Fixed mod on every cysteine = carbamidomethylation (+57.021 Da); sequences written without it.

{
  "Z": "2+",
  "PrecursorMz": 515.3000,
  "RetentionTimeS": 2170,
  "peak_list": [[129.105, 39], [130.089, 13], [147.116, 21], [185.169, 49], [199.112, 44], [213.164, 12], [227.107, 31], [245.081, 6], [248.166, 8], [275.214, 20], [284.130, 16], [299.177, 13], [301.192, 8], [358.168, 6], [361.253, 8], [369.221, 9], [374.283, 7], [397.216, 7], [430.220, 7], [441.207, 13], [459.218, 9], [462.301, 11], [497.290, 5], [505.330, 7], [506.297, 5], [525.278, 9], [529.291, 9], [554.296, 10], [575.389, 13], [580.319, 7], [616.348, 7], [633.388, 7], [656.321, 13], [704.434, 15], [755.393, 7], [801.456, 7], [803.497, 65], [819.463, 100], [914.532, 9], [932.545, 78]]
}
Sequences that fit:
1) PEVELTITK (fairly confident, 90%)
Modifications: none
Monoisotopic mass: 1028.5754 Da
Bond coverage: 3 of 8
Neutral mass: 1028.585 Da
Fragment ions:
462.301  y(4)
506.297  p-H2O^2+
803.497  y(7)
914.532  y(8)-H2O
932.545  y(8)

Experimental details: This sample is of Homo sapiens origin. Peptides were fragmented with HCD.